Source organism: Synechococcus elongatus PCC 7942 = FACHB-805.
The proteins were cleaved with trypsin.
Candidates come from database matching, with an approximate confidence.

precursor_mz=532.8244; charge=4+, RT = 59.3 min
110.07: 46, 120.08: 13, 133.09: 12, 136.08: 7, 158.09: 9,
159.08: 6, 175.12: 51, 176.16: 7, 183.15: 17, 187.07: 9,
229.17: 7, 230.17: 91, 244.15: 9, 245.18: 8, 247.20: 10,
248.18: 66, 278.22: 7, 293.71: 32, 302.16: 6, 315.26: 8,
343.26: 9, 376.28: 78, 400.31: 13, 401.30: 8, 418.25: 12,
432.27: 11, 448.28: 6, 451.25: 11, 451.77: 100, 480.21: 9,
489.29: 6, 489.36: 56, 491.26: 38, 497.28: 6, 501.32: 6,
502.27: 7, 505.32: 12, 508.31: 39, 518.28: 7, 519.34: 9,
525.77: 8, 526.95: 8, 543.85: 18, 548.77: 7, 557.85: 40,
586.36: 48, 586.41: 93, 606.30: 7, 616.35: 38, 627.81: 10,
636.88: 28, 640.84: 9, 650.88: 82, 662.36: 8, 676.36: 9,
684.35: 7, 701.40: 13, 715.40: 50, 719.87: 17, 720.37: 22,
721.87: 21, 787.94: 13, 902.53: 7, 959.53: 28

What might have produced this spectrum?
  (tmt)-AK(tmt)EDLVGEELPLK(tmt) [high]

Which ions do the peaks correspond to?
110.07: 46 ?, 120.08: 13 ?, 133.09: 12 ?, 136.08: 7 ?, 158.09: 9 ?,
159.08: 6 internal GE-CO, 175.12: 51 ?, 176.16: 7 ?, 183.15: 17 ?, 187.07: 9 internal GE,
229.17: 7 ?, 230.17: 91 intact tag, 244.15: 9 ?, 245.18: 8 y2 2+, 247.20: 10 ?,
248.18: 66 ?, 278.22: 7 ?, 293.71: 32 y3 2+, 302.16: 6 ?, 315.26: 8 ?,
343.26: 9 ?, 376.28: 78 y1, 400.31: 13 ?, 401.30: 8 ?, 418.25: 12 ?,
432.27: 11 ?, 448.28: 6 ?, 451.25: 11 ?, 451.77: 100 b4 2+, 480.21: 9 ?,
489.29: 6 ?, 489.36: 56 y2, 491.26: 38 ?, 497.28: 6 ?, 501.32: 6 ?,
502.27: 7 ?, 505.32: 12 ?, 508.31: 39 b5 2+, 518.28: 7 ?, 519.34: 9 ?,
525.77: 8 ?, 526.95: 8 ?, 543.85: 18 ?, 548.77: 7 ?, 557.85: 40 b6 2+,
586.36: 48 b7 2+, 586.41: 93 y3, 606.30: 7 ?, 616.35: 38 ?, 627.81: 10 ?,
636.88: 28 ?, 640.84: 9 ?, 650.88: 82 b8 2+, 662.36: 8 ?, 676.36: 9 ?,
684.35: 7 ?, 701.40: 13 ?, 715.40: 50 b9 2+, 719.87: 17 ?, 720.37: 22 ?,
721.87: 21 ?, 787.94: 13 ?, 902.53: 7 b4, 959.53: 28 ?

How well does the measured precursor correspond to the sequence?
m/z calculated: 532.8263. Resulting error: -3.5 ppm.

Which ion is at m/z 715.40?
At m/z 715.40: b9 2+, corresponding to the first 9 residues (AKEDLVGEE), charge 2+.

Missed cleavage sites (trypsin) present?
Yes: after K2 (1 in all).